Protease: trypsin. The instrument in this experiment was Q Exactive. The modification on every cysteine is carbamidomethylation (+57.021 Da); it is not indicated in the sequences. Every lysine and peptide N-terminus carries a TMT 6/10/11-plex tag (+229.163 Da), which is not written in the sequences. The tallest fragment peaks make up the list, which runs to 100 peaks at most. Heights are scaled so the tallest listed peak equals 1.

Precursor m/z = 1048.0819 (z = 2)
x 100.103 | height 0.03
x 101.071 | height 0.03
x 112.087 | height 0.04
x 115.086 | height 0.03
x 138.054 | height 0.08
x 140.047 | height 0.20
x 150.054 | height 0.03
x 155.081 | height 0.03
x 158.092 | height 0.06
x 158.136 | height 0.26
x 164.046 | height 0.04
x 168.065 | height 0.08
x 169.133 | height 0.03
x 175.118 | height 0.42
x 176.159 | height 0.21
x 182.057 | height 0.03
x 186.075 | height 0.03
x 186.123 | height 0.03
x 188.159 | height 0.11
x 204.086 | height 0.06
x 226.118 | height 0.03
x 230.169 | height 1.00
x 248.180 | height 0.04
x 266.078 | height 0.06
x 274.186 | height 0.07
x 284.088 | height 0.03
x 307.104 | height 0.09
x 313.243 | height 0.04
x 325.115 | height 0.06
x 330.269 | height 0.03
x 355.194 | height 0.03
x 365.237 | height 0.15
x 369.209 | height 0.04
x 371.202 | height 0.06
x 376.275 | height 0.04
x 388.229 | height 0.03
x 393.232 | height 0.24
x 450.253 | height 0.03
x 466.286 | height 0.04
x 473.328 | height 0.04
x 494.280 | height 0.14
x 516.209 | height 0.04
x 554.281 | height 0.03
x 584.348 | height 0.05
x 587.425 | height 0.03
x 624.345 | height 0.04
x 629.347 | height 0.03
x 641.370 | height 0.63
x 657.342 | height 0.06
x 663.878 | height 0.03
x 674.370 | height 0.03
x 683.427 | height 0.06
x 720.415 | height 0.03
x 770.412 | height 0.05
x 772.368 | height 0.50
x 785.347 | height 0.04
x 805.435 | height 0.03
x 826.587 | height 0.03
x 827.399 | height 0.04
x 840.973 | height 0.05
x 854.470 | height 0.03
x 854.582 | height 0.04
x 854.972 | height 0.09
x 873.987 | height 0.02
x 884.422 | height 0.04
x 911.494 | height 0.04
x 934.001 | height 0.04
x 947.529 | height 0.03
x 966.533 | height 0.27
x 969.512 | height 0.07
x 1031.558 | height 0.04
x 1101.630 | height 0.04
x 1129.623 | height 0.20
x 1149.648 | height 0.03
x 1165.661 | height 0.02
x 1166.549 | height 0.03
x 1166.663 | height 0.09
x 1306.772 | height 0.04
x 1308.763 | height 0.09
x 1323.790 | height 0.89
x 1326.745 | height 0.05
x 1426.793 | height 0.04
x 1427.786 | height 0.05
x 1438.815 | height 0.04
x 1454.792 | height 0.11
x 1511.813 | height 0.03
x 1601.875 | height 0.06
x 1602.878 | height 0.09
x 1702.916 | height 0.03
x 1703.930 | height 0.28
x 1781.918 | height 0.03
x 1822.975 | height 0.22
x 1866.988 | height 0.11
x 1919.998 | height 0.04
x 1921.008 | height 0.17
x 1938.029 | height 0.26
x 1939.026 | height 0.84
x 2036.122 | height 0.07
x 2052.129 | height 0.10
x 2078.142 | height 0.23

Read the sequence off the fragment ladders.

The precursor, m/z 1048.0819 with charge state 2+, has neutral mass 2094.149 Da.

In the y series, reading runs from the C-terminus and begins at water plus a proton (19.018):
y1 175.118: +156.100 = R
y2 274.186: +99.068 = V
y3 388.229: +114.043 = N
y5 584.348: +196.119 = tentatively P + V, order unknown
y6 641.370: +57.022 = G
y7 770.412: +129.042 = E
y9 966.533: +196.121 = tentatively P + V, order unknown
y10 1323.790: +357.257 = K(+229.16)
y11 1438.815: +115.025 = D
y12 1601.875: +163.060 = Y
y13 1702.916: +101.041 = T
From: last y ion; to: whole peptide (MH+); difference: 392.24 = Y with the terminal +229.16

b series from the N-terminal end, starting value H+ (1.007):
b1 393.232: +392.225 = Y with the terminal +229.16
b2 494.280: +101.048 = T
b3 657.342: +163.062 = Y
b4 772.368: +115.026 = D
b5 1129.623: +357.255 = K(+229.16)
b? 1454.792: +325.169 = a gap of unknown composition
b? 1511.813: +57.021 = G

Together the steps give YTYDK[196.121]EG[196.119]NVR, with each open stretch written as its mass.

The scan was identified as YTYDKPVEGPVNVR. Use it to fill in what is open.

The gap of 196.121 is PV, calculated 196.121.
The gap of 196.119 is PV, calculated 196.121.
Its calculated mass is 2094.152 Da, and the precursor gives 2094.149.

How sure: 0.99
Ions assigned: 112.087 -> imm(R-NH3), 158.092 -> y1-NH3, 175.118 -> y1, 230.169 -> intact tag, 274.186 -> y2, 365.237 -> a1, 371.202 -> y3-NH3, 388.229 -> y3, 393.232 -> b1, 466.286 -> a2, 494.280 -> b2, 584.348 -> y5, 624.345 -> y6-NH3, 629.347 -> a3, 641.370 -> y6, 657.342 -> b3, 683.427 -> int. KPVE, 770.412 -> y7, 772.368 -> b4, 854.470 -> b11 2+, 911.494 -> b12 2+, 966.533 -> y9, 1101.630 -> a5, 1129.623 -> b5, 1306.772 -> y10-NH3, 1323.790 -> y10, 1426.793 -> a8, 1427.786 -> a8 isotope, 1438.815 -> y11, 1454.792 -> b8, 1511.813 -> b9, 1601.875 -> y12, 1602.878 -> y12 isotope, 1702.916 -> y13